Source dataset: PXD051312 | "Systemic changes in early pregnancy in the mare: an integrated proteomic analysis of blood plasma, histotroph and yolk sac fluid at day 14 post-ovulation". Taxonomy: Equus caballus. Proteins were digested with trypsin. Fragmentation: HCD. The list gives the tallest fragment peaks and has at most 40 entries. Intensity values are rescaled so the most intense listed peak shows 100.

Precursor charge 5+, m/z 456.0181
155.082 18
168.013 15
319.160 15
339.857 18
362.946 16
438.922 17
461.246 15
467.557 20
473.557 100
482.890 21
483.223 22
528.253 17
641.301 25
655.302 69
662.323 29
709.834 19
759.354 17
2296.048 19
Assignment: AQRGDHSSREQGHAPGGSSQAR
Confidence: strong
Formula: C88H142N38O34 | Monoisotopic mass: 2275.0551 Da | Intensity explained: 50% | Bond coverage: 7 of 21 | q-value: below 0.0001 | Source protein: Insulin-like growth factor 2 mRNA-binding protein 2 (IGF2BP2, A0A9L0RNS6) | Protein positions: 169-190 | Protein's organism: Equus caballus | Measured neutral mass: 2275.054 Da
Peak labels: internal-PG = 155.082, y4 = 461.246, b13^3 = 482.890, b13^3 iso1 = 483.223, b5 = 528.253, y13^2 = 641.301, b12^2 = 655.302, y7 = 662.323, b14^2 = 759.354